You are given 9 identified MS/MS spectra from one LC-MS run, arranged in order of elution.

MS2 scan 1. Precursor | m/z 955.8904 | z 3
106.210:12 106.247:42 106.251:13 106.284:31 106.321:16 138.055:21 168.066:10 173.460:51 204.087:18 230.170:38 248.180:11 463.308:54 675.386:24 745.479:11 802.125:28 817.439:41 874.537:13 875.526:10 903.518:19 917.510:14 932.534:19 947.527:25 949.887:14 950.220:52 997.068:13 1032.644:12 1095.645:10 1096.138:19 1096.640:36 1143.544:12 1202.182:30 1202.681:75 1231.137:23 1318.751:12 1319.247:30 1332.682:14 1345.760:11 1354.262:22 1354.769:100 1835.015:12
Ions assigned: y2 463.308; y4 675.386; y5 1032.644; b4 874.537; b10^2 917.510; b11^2 1096.138; b13^2 1202.182; precursor-18^3 949.887; precursor-17^3 950.220; whole tag 230.170; b11^2 iso1 1096.640; b13^2 iso1 1202.681
Putative peptide: [TMT6plex]-AK[TMT6plex]SEENTK[TMT6plex]EEK[TMT6plex]PDSK[TMT6plex] [90%]
Modifications: a TMT 6/10/11-plex tag on the N-terminus, a TMT 6/10/11-plex tag on K2, a TMT 6/10/11-plex tag on K8, a TMT 6/10/11-plex tag on K11 and a TMT 6/10/11-plex tag on K15
Intensity explained: 38%
Order not fixed by the main ion series: A1-E4, E5-E10, P12-D13, S14-K15

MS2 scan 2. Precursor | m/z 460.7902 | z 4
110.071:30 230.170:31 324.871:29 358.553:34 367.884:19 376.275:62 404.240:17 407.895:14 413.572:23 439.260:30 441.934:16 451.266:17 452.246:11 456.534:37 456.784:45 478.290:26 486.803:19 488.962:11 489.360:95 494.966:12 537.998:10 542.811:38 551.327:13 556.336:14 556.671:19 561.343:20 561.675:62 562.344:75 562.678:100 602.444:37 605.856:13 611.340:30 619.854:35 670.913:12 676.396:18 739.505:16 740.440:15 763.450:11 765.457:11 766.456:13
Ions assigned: y1 376.275; y2 489.360; y3 602.444; y4 739.505; b4^2 486.803; b4^3 324.871; b5^2 551.327; b5^3 367.884; b6^2 619.854; b6^3 413.572; b7^2 676.396; b7^3 451.266; b8^3 488.962; b4-17^2 478.290; b5-17^2 542.811; b6-17^2 611.340; precursor-17^4 456.534; imm H 110.071; whole tag 230.170; precursor-17^4 iso1 456.784
Putative peptide: [TMT6plex]-NK[TMT6plex]RDEHLLK[TMT6plex] [99%]
Modifications: a TMT 6/10/11-plex tag on the N-terminus, a TMT 6/10/11-plex tag on K2 and a TMT 6/10/11-plex tag on K9
Intensity explained: 55%
Order not fixed by the main ion series: N1-D4

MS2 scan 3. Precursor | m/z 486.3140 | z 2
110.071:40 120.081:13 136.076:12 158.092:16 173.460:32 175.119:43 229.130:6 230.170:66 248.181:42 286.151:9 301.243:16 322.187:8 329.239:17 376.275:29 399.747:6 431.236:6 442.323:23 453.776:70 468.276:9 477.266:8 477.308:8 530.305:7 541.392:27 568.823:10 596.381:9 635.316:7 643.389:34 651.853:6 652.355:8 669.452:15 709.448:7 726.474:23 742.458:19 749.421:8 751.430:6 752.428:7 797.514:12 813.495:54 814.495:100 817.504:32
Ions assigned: y1 175.119; y4 431.236; y5 530.305; y6 643.389; b1 329.239; b2 442.323; b3 541.392; b4 669.452; b5 726.474; b6 797.514; y1-17 158.092; y2-17 229.130; y3-17 286.151; b5-17 709.448; a1 301.243; precursor-18^2 477.308; whole tag 230.170
Putative peptide: [TMT6plex]-VLVQGAR [99%]
Modifications: a TMT 6/10/11-plex tag on the N-terminus
Intensity explained: 38%
Order not fixed by the main ion series: none

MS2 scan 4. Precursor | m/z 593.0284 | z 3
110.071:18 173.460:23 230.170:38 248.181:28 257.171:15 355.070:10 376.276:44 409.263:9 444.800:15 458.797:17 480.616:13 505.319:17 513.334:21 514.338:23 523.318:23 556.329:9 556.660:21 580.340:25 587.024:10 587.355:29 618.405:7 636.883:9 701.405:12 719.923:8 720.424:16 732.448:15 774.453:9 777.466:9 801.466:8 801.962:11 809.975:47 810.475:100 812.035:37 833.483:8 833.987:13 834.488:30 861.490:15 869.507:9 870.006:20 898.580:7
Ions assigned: y1 376.276; y2 505.319; y3 618.405; y4 732.448; y5 861.490; b3^2 409.263; b4^2 458.797; b5^2 523.318; b6^2 580.340; b7^2 636.883; b8^2 701.405; b4-18 898.580; precursor-18^3 587.024; precursor-17^3 587.355; whole tag 230.170
Putative peptide: [TMT6plex]-EK[TMT6plex]TVENLEK[TMT6plex] [99%]
Modifications: a TMT 6/10/11-plex tag on the N-terminus, a TMT 6/10/11-plex tag on K2 and a TMT 6/10/11-plex tag on K9
Intensity explained: 35%
Order not fixed by the main ion series: E1-T3

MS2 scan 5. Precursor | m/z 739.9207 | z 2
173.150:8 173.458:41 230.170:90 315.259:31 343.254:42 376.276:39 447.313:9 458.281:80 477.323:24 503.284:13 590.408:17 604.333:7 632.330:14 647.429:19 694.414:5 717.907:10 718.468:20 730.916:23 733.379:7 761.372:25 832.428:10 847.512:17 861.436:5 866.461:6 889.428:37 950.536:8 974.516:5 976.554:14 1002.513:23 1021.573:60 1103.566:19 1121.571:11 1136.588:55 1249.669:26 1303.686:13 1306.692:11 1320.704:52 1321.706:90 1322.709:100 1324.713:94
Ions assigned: y1 376.276; y2 477.323; y3 590.408; y4 718.468; y5 847.512; y6 976.554; y7 1136.588; b1 343.254; b2 503.284; b3 632.330; b4 761.372; b5 889.428; b6 1002.513; b7 1103.566; a1 315.259; a3 604.333; a4 733.379; a5 861.436; a6 974.516; precursor-18^2 730.916; whole tag 230.170
Putative peptide: [TMT6plex]-LC[Carbamidomethyl]EEQLTK[TMT6plex] [99%]
Modifications: a TMT 6/10/11-plex tag on the N-terminus, carbamidomethylation on C2 and a TMT 6/10/11-plex tag on K8
Intensity explained: 45%
Order not fixed by the main ion series: none

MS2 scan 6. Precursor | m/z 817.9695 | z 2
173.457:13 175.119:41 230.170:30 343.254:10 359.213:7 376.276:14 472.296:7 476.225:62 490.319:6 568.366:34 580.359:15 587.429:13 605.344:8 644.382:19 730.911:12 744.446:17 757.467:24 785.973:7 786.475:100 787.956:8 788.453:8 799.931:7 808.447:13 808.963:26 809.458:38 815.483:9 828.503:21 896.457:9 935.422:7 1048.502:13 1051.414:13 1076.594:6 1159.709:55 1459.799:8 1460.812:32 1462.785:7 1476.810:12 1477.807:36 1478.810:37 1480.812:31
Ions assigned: y1 175.119; y3 476.225; y8 935.422; y9 1048.502; b1 587.429; b7 1159.709; b7^2 580.359; b9 1460.812; b9^2 730.911; precursor-18^2 808.963; precursor-17^2 809.458; whole tag 230.170
Putative peptide: [TMT6plex]-K[TMT6plex]LGSSLDWDR [90%]
Modifications: a TMT 6/10/11-plex tag on the N-terminus and a TMT 6/10/11-plex tag on K1
Intensity explained: 41%
Order not fixed by the main ion series: G3-D7, W8-D9
Likely co-fragmented peptide: [TMT6plex]-EITALAPSTM[Oxidation]K[TMT6plex], charge 2, m/z 818.48; its peaks: y1 376.276; b2 472.296; b4 644.382; b5 757.467; y5 808.447; b6 828.503

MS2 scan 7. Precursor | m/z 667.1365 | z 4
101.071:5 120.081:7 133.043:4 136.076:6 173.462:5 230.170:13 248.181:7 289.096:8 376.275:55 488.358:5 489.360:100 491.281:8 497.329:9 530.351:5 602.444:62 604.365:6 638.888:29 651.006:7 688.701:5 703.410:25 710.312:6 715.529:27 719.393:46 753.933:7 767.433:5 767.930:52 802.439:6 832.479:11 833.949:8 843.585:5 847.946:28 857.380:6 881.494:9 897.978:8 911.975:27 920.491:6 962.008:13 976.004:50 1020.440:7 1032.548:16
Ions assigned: y1 376.275; y2 489.360; y3 602.444; y4 715.529; y5 843.585; b2 491.281; b3 604.365; b4 719.393; b5 832.479; b7^2 638.888; b8^2 703.410; b9^2 767.930; b10^2 847.946; b11^2 911.975; b12^2 976.004; b13^2 1032.548; C[Carbamidomethyl]Q internal 289.096; imm Q 101.071; imm F 120.081; imm C(cam) 133.043; whole tag 230.170
Putative peptide: [TMT6plex]-FNLDISK[TMT6plex]EEC[Carbamidomethyl]QQLIIK[TMT6plex] [99%]
Modifications: a TMT 6/10/11-plex tag on the N-terminus, a TMT 6/10/11-plex tag on K7, carbamidomethylation on C10 and a TMT 6/10/11-plex tag on K16
Intensity explained: 82%
Order not fixed by the main ion series: F1-N2, S6-K7

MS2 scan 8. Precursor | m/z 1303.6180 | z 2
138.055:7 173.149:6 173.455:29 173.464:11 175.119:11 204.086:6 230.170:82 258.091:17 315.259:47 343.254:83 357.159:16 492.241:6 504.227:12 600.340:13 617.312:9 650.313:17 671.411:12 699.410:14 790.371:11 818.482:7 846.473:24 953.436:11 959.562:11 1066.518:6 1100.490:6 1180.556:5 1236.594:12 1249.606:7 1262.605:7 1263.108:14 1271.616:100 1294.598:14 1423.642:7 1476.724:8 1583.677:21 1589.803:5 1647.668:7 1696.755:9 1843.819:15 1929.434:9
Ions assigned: y1 175.119; y4 492.241; y6 650.313; y14 1647.668; b1 343.254; b3 600.340; b4 699.410; b5 846.473; b6 959.562; b10 1476.724; b11 1589.803; y8-64 790.371; y9-64 953.436; y10-64 1066.518; y11-64 1180.556; y13-64 1423.642; y14-64 1583.677; y15-64 1696.755; y16-64 1843.819; a1 315.259; a4 671.411; a5 818.482; precursor-64^2 1271.616; precursor-18^2 1294.598; PC[Carbamidomethyl]V internal 357.159; PC[Carbamidomethyl]VF internal 504.227; PC[Carbamidomethyl]VFI internal 617.312; whole tag 230.170
Putative peptide: [TMT6plex]-LPC[Carbamidomethyl]VFIC[Carbamidomethyl]ENNLYGM[Oxidation]GTSTER [99%]
Modifications: a TMT 6/10/11-plex tag on the N-terminus, carbamidomethylation on C3, carbamidomethylation on C7 and oxidation on M14
Intensity explained: 82%
Order not fixed by the main ion series: P2-C3, C7-N10, Y12-M14, G15-T16, S17-E19

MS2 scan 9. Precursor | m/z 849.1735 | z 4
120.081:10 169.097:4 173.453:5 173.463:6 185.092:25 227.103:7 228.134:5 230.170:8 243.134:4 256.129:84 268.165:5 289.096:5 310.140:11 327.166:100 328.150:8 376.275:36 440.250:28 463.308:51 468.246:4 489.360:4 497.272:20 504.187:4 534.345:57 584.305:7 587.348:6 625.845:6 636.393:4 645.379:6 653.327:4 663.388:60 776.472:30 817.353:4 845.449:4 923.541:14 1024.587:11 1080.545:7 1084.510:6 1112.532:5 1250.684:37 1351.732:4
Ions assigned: y1 376.275; y2 463.308; y3 534.345; y4 663.388; y5 776.472; y6 923.541; y7 1024.587; y9 1250.684; y9^2 625.845; y10 1351.732; b2 185.092; b3 256.129; b4 327.166; b5 440.250; b6 497.272; b7 584.305; y4-18 645.379; b8-18 653.327; a3 228.134; PA internal 169.097; PE internal 227.103; EL internal 243.134; PAV internal 268.165; C[Carbamidomethyl]Q internal 289.096; TPE-18 internal 310.140; TPE internal 328.150; PAVAE internal 468.246; C[Carbamidomethyl]QNT internal 504.187; imm F 120.081; whole tag 230.170
Putative peptide: [Acetyl]-AAAALGSSSGSASPAVAELC[Carbamidomethyl]QNTPETFLEASK[TMT6plex] [90%]
Modifications: acetylation on the N-terminus, carbamidomethylation on C20 and a TMT 6/10/11-plex tag on K32
Intensity explained: 93%
Order not fixed by the main ion series: A1-A2, S8-N22, P24-E25

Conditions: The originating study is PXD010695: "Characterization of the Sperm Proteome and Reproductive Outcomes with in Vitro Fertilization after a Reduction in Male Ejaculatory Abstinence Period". The sample is from Homo sapiens. The study asks why semen from a short ejaculatory abstinence gives better sperm quality and IVF outcomes. Normal men gave a semen sample after 3–7 days of abstinence and a second one after 1–3 hours, and sperm proteomes and protein lysine modifications were compared between the two abstinence periods. Conditions of this sample: material: sperm from semen; clinical group: normal. Proteolysis: trypsin. Acquisition details: instrument Orbitrap Fusion, fragmentation HCD.